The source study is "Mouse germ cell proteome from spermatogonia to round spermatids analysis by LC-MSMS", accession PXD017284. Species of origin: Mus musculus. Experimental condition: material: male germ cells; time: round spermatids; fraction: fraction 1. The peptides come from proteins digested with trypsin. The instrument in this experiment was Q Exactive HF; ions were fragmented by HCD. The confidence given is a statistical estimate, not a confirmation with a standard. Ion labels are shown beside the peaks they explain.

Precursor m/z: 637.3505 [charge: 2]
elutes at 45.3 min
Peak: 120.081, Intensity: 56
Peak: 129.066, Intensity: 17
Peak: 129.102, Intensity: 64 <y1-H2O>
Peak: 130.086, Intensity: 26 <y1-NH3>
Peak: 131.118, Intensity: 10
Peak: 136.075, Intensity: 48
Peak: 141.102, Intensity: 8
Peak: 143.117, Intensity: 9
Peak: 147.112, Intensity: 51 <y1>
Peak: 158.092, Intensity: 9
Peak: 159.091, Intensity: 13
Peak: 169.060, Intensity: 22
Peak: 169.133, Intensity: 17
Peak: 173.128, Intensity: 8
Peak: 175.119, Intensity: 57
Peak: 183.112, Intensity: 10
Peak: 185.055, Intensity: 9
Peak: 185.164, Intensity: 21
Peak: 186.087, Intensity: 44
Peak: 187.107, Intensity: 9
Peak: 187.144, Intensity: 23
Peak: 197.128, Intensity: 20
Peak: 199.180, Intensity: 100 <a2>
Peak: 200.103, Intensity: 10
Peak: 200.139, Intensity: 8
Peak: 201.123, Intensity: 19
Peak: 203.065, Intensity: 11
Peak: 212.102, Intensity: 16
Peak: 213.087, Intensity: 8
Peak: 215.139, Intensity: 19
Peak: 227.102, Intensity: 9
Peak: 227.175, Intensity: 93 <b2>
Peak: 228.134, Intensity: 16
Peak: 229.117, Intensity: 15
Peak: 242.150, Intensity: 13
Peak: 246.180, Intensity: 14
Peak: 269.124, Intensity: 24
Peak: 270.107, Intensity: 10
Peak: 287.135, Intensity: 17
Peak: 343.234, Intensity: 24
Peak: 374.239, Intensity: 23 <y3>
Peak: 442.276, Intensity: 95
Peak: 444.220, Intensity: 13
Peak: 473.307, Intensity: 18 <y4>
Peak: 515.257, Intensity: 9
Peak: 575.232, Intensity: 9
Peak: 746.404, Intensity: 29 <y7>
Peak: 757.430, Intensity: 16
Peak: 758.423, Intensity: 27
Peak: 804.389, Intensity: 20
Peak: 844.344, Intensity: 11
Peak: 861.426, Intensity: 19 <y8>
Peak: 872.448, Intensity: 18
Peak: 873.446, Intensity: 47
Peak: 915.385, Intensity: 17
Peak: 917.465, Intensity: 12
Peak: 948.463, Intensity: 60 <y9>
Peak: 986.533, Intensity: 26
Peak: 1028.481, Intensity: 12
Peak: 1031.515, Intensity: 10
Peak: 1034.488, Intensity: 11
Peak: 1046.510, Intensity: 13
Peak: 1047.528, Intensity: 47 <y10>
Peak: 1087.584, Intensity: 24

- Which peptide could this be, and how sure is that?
  ILVSN[Deamidated]GTDVNLK (confidence 0.99)

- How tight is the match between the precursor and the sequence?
  Theory gives m/z 637.3535; the error is then -4.8 ppm.

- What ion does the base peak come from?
  That peak, m/z 199.180, is a2: the first 2 residues (IL), charge 1+, minus CO.

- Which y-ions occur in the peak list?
  y1, y3, y4, y7, y8, y9 and y10.

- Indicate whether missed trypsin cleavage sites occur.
  None were missed.